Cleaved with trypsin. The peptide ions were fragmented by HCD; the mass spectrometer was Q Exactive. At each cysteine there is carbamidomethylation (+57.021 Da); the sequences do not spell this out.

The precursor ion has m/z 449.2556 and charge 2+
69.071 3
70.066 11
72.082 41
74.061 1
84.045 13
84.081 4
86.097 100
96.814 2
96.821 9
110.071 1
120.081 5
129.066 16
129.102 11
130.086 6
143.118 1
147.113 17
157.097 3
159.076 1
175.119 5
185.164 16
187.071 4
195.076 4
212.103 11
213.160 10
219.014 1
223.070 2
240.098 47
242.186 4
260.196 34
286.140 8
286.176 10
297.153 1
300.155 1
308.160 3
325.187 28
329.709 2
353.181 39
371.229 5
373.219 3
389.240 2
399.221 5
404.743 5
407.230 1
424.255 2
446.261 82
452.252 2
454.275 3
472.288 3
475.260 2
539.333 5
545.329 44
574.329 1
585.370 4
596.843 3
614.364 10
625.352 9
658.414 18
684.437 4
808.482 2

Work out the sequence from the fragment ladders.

The precursor, m/z 449.2556 with charge state 2+, has neutral mass 896.497 Da.

Take water plus a proton (19.018) as the start and read the y series from the C-terminus:
y1 147.113: +128.095 = K
y2 260.196: +113.083 = L/I
y3 389.240: +129.044 = E
y4 446.261: +57.021 = G
y5 545.329: +99.068 = V
y6 658.414: +113.085 = L/I
Gap from the last y ion to MH+: 239.09 = a gap, left open

b ions: N-terminus first, starting mass one proton (1.007):
b ion 240.098: +239.091 = a gap, left open
b ion 353.181: +113.083 = L/I
b ion 452.252: +99.071 = V

What the steps support is <gap 239.091>LVGELK; they leave the rest open. Leu and Ile weigh the same, so both are written L.

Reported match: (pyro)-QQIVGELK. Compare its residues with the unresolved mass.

239.091 = (pyro)-QQ (calculated 239.091)
Its calculated mass is 896.497 Da, and the precursor gives 896.497.

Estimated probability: 0.99
Labelled peaks: 147.113 = y1; 260.196 = y2; 389.240 = y3; 446.261 = y4; 545.329 = y5; 658.414 = y6; 329.709 = y6++; 240.098 = b2; 353.181 = b3; 452.252 = b4; 129.102 = y1-H2O; 130.086 = y1-NH3; 242.186 = y2-H2O; 371.229 = y3-H2O; 223.070 = b2-NH3; 84.045 = a1; 212.103 = a2; 325.187 = a3; 424.255 = a4; 157.097 = int. VG; 159.076 = int. GE-CO; 185.164 = int. IV-CO; 187.071 = int. GE; 213.160 = int. IV; 286.140 = int. VGE; 300.155 = int. GEL; 399.221 = int. IVGE; 72.082 = imm V; 84.081 = imm K-NH3; 86.097 = imm L/I